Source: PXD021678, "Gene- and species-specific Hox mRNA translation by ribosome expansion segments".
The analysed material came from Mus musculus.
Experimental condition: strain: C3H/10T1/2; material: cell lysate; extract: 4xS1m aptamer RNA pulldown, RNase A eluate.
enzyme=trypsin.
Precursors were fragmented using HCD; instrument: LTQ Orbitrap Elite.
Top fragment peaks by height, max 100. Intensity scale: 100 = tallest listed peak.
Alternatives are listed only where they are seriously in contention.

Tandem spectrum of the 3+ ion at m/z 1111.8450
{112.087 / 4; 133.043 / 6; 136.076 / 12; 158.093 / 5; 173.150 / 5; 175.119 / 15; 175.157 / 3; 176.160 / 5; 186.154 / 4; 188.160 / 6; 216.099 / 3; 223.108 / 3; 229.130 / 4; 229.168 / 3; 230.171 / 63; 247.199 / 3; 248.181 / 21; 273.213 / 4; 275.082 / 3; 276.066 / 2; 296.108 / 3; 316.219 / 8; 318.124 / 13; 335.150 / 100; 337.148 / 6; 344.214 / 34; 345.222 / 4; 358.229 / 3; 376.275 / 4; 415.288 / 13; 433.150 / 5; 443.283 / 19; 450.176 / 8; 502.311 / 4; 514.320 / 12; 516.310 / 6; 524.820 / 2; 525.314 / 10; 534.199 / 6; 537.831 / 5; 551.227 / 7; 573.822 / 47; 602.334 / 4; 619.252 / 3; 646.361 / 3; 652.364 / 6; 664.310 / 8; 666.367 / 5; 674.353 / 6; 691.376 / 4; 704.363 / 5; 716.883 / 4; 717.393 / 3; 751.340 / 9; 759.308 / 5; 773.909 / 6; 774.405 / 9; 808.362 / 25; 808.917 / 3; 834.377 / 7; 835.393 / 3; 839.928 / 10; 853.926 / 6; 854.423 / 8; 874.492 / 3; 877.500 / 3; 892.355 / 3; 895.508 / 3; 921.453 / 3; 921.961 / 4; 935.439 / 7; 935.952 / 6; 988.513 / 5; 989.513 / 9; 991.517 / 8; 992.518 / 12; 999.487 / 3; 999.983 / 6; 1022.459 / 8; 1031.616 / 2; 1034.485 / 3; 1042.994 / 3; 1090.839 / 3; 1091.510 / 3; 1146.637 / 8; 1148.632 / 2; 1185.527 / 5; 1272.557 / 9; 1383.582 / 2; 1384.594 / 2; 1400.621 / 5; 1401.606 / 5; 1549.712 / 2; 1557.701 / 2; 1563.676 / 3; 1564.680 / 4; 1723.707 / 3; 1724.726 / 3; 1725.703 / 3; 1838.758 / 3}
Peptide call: (+229.16)-NVAC(+57.02)K(+229.16)N(+0.98)GQTNC(+57.02)YQSYSTM(+15.99)SITDC(+57.02)R [0.99]
PTMs: a TMT 6/10/11-plex tag on the N-terminus, carbamidomethylation on C4, a TMT 6/10/11-plex tag on K5, deamidation on N6, carbamidomethylation on C11, oxidation on M18 and carbamidomethylation on C23 | Elemental formula: C129[13C]8H219N37[15N]2O49S4 | Theoretical neutral mass: 3332.4936 Da | Error: +5.9 ppm | Matched intensity: 67% | Cleavages seen: 19 of 23 | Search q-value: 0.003 | Species: Bos taurus
Matched peaks: 112.087 -> imm R-NH3; 133.043 -> imm C(cam); 136.076 -> imm Y; 158.093 -> y1-NH3; 175.119 -> y1; 216.099 -> TN internal; 230.171 -> intact tag; 275.082 -> NC(+57.02) internal; 276.066 -> DC(+57.02) internal; 316.219 -> a1; 318.124 -> y2-NH3; 335.150 -> y2; 344.214 -> b1; 415.288 -> a2; 433.150 -> y3-NH3; 443.283 -> b2; 450.176 -> y3; 514.320 -> b3; 516.310 -> b5++; 534.199 -> y4-NH3; 551.227 -> y4; 573.822 -> b6++; 602.334 -> b7++; 664.310 -> y5; 666.367 -> b8++; 674.353 -> b4; 704.363 -> AC(+57.02)K(+229.16)N(+0.98) internal; 716.883 -> b9++; 751.340 -> y6; 773.909 -> b10++; 774.405 -> b10++ M+1; 834.377 -> y7-CH4SO; 853.926 -> b11++; 854.423 -> b11++ M+1; 999.487 -> b13++; 999.983 -> b13++ M+1; 1022.459 -> y9-CH4SO; 1031.616 -> b5; 1034.485 -> b14-NH3++; 1042.994 -> b14++; 1146.637 -> b6; 1185.527 -> y10-CH4SO; 1272.557 -> y11-CH4SO; 1400.621 -> y12-CH4SO; 1401.606 -> y21-H2O++; 1563.676 -> y13-CH4SO; 1564.680 -> y13-CH4SO M+1; 1723.707 -> y14-CH4SO